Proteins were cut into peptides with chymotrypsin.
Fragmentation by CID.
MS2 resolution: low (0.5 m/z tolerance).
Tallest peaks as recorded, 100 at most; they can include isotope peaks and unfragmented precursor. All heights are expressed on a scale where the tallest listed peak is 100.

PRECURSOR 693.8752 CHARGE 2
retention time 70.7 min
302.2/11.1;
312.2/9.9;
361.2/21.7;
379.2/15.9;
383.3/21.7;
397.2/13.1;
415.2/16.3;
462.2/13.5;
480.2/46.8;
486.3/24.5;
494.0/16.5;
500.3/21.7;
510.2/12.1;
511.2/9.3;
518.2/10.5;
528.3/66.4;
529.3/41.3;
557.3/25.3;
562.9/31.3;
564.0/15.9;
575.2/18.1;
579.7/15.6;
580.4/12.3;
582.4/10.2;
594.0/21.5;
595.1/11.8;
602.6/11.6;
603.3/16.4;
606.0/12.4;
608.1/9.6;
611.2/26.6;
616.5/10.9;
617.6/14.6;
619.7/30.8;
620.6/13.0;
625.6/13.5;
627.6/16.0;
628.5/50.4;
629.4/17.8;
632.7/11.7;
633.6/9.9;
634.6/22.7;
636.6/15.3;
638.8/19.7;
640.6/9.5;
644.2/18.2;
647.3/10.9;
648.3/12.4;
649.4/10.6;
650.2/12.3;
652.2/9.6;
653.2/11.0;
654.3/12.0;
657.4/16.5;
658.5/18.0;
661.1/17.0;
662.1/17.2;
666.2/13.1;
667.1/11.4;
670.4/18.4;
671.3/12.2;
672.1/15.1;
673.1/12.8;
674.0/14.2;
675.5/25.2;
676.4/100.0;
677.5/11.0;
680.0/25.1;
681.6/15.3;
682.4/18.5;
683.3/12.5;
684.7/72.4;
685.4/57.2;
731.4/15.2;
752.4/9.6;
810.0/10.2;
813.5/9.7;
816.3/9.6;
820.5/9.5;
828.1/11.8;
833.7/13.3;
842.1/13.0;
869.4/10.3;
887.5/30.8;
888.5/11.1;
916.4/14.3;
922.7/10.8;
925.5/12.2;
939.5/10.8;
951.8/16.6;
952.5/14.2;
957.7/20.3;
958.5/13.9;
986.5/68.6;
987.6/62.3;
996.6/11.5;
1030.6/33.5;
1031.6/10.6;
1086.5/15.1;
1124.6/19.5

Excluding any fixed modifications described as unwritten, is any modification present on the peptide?
No, none.

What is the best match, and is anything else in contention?
SLVEAPRATAQML (confidence 0.99)

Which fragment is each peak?
y(4) = 462.2, y(6) = 634.6, y(8) = 887.5, y(9)^2+ = 480.2, b(5) = 500.3, b(9) = 925.5, b(10) = 996.6, b(11) = 1124.6, b(12)^2+ = 628.5, parent-H2O^2+ = 684.7, y(8) iso1 = 888.5